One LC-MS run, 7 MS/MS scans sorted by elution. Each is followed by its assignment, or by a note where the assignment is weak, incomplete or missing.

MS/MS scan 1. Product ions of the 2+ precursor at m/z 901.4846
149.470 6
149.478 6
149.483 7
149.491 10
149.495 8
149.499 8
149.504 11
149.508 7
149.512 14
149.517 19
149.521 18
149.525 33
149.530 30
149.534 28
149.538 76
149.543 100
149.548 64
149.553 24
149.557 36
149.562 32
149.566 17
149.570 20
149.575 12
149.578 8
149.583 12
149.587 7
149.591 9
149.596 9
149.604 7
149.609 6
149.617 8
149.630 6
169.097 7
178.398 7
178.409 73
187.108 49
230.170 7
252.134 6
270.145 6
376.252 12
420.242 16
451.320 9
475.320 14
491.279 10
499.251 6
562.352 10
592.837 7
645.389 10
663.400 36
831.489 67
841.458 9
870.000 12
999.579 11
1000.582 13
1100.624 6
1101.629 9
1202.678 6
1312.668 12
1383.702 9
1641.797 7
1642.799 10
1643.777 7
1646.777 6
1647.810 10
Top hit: unknown

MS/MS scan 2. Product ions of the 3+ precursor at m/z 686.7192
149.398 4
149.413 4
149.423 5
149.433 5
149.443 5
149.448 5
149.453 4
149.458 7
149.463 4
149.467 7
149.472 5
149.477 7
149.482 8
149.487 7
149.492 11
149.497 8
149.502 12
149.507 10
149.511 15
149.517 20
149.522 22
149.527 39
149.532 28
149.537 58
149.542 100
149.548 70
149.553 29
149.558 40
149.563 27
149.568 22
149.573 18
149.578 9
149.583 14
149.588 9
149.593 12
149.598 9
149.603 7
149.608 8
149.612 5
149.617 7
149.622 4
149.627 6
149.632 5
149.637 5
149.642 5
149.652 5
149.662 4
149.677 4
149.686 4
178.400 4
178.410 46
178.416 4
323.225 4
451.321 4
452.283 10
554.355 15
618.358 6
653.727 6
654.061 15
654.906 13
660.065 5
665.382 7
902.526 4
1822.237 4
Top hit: unidentified

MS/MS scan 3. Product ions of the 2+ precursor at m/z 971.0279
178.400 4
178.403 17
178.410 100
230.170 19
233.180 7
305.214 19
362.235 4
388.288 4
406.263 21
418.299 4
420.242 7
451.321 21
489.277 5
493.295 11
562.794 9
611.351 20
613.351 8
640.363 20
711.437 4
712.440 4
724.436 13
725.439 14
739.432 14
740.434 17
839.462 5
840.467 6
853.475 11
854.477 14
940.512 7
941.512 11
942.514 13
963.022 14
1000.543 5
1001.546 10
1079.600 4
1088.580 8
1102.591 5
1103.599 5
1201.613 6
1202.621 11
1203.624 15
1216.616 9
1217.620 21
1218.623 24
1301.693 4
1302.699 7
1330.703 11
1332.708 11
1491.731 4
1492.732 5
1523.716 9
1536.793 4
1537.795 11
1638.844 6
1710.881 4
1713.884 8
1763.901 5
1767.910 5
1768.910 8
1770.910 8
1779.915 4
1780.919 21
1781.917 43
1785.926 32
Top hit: unassigned
Several fragments fit a peptide of similar m/z: (+304.21)-TSFVNFTDIC(+57.02)K(+304.21), 2+, precursor 970.53. Ions: 451.321 is y1; 493.295 is b2; 611.351 is y2; 640.363 is b3; 724.436 is y3; 739.432 is b4; 839.462 is y4; 853.475 is b5; 940.512 is y5; 1000.543 is b6; 1201.613 is y7; 1216.616 is b8

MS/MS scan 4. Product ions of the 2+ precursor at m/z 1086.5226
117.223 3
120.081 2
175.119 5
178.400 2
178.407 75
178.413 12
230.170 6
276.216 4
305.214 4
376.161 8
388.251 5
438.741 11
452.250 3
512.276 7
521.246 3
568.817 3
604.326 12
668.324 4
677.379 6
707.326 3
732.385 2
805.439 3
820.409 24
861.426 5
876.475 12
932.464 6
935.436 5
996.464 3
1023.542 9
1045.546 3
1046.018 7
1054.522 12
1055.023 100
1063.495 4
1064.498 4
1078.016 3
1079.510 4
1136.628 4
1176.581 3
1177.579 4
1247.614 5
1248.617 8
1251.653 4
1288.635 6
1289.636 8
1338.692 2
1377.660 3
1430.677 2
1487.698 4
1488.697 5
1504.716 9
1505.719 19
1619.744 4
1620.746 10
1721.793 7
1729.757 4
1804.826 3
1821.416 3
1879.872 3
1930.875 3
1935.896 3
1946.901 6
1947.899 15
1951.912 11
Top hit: unknown

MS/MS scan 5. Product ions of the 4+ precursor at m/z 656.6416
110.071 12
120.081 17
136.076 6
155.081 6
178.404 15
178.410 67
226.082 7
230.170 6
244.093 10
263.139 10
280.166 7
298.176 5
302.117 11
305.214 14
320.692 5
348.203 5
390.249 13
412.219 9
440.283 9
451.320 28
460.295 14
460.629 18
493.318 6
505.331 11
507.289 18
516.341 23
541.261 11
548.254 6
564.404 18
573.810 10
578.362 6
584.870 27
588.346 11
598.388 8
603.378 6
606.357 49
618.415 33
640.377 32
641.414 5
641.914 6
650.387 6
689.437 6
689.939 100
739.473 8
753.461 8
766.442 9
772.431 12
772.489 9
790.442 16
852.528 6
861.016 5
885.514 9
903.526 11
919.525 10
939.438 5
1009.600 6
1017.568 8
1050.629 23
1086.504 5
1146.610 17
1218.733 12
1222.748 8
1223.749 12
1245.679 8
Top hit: unidentified

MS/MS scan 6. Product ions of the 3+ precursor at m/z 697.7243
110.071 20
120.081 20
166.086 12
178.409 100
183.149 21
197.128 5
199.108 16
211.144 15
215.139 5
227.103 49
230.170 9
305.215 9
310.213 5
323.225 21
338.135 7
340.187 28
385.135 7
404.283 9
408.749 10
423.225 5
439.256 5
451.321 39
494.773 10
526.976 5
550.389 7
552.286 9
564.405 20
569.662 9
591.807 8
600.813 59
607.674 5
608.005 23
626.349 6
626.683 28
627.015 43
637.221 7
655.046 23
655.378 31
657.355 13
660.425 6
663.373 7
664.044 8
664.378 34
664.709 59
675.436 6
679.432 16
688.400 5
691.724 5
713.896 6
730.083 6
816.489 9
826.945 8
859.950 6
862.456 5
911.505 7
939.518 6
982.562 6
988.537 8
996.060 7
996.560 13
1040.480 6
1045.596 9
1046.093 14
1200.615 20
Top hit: no peptide assigned

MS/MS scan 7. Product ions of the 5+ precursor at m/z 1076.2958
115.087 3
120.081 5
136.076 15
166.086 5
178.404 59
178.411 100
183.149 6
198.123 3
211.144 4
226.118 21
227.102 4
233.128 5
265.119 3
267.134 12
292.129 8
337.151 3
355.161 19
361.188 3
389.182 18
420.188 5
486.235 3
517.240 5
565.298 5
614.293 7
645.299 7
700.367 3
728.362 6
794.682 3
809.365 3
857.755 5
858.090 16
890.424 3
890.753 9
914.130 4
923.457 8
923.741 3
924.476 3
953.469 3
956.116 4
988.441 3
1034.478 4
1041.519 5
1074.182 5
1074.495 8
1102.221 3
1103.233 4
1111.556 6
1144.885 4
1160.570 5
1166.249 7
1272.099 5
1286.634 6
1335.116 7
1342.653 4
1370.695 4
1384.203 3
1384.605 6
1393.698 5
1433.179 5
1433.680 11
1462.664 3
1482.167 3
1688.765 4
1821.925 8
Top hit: unidentified

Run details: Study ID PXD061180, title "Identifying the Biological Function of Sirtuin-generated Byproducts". Sampled organism(s): Homo sapiens. Sample details: strain: HCT116; material: cell lysate; extract: soluble fraction after 48-58 °C heat gradient; multiplexed treatments: water control, O-acetyl-ADP-ribose, ADP-ribose, nicotinamide, NAD, AMP (1 mM each). The digesting enzyme was trypsin. MS instrument: Orbitrap Fusion Lumos | fragmentation: HCD.